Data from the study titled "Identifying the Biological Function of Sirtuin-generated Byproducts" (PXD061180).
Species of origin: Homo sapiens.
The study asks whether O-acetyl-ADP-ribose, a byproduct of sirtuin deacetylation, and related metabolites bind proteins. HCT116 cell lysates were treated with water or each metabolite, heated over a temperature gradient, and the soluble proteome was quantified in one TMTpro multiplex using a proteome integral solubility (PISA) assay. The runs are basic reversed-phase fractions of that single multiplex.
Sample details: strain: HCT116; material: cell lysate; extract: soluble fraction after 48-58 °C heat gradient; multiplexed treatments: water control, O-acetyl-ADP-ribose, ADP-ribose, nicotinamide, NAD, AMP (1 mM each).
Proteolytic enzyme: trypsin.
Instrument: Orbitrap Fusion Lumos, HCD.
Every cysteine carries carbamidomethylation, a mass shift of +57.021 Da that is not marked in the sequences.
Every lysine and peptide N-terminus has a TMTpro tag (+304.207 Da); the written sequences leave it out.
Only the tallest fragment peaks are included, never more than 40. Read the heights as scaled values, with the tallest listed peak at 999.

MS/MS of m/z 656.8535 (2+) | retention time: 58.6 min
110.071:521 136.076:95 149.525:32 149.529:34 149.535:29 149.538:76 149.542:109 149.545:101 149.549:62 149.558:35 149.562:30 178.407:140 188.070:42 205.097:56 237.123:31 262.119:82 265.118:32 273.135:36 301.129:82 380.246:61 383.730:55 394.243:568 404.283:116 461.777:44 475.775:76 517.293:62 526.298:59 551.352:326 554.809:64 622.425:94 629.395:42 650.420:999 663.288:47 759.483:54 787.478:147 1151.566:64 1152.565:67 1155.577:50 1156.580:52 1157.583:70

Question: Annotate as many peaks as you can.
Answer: 205.097 is y1, 262.119 is y2, 663.288 is y5, 404.283 is b1, 551.352 is b2, 650.420 is b3, 787.478 is b4, 394.243 is b4²⁺, 475.775 is b5²⁺, 526.298 is b6²⁺, 554.809 is b7²⁺, 517.293 is b6-H2O²⁺, 622.425 is a3, 759.483 is a4, 237.123 is internal-YT-CO, 265.118 is internal-YT, 273.135 is internal-HY-CO, 301.129 is internal-HY, 110.071 is immonium H, 136.076 is immonium Y

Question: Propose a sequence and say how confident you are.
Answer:
1. VFVHYTGW (99%)

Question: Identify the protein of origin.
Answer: Peptidyl-prolyl cis-trans isomerase FKBP4 (FKBP4, Q02790), residues 53 to 60.

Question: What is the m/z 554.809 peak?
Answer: m/z 554.809 is b7²⁺: the first 7 residues (VFVHYTG), charge 2+.